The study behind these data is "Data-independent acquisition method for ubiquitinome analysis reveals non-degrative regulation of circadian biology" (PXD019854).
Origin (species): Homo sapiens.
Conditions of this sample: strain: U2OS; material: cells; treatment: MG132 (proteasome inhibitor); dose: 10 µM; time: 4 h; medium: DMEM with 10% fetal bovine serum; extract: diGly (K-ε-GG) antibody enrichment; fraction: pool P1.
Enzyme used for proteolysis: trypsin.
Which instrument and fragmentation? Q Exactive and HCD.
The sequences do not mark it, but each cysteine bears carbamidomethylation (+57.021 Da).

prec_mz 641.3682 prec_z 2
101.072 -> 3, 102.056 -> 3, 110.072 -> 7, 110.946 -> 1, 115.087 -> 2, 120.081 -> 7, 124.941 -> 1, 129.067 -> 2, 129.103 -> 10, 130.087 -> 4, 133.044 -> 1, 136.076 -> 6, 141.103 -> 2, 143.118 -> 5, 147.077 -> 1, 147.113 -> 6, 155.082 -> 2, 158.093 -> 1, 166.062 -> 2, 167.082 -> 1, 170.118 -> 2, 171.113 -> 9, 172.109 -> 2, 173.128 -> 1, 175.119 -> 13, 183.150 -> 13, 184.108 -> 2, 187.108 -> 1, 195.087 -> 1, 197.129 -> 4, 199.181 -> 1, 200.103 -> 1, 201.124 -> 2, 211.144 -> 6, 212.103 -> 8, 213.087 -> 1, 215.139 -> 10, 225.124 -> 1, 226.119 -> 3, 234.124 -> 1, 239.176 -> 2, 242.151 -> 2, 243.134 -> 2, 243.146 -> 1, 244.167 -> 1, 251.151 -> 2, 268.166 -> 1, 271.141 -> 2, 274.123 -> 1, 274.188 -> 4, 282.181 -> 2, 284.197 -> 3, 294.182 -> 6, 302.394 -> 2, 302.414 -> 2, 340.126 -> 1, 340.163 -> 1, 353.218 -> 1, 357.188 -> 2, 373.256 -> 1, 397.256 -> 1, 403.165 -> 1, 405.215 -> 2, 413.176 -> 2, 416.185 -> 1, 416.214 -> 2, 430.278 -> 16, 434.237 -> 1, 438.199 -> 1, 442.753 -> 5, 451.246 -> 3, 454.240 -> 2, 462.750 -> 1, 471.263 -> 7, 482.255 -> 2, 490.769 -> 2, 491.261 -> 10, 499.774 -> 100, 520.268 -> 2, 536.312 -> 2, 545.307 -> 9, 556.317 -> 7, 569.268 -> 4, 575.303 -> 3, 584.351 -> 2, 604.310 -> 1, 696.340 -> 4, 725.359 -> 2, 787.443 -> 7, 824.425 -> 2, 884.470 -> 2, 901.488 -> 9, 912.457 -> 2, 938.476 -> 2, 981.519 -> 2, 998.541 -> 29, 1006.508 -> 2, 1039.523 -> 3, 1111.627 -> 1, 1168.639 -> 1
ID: LGLPNK[GG]DGVVR
Confidence: confident
Molecular formula: C55H96N18O17
Precursor error: +1.4 ppm
Share of listed intensity explained: 60%
Source protein: Tuberin (TSC2, P49815)
Residues: 629-639
Precursor neutral mass: 1280.722 Da
Peak assignments:
175.119	y1
274.188	y2
373.256	y3
430.278	y4
545.307	y5
787.443	y6
901.488	y7
451.246	y7^2
998.541	y8
499.774	y8^2
1111.627	y9
556.317	y9^2
1168.639	y10
171.113	b2
284.197	b3
158.093	y1-NH3
981.519	y8-NH3
490.769	y8-H2O^2
491.261	y8-NH3^2
143.118	a2
183.150	int. LP-CO
184.108	int. PN-CO
211.144	int. LP
212.103	int. PN
268.166	int. GLP
357.188	int. NK[GG]
454.240	int. PNK[GG]
569.268	int. PNK[GG]D
725.359	int. PNK[GG]DGV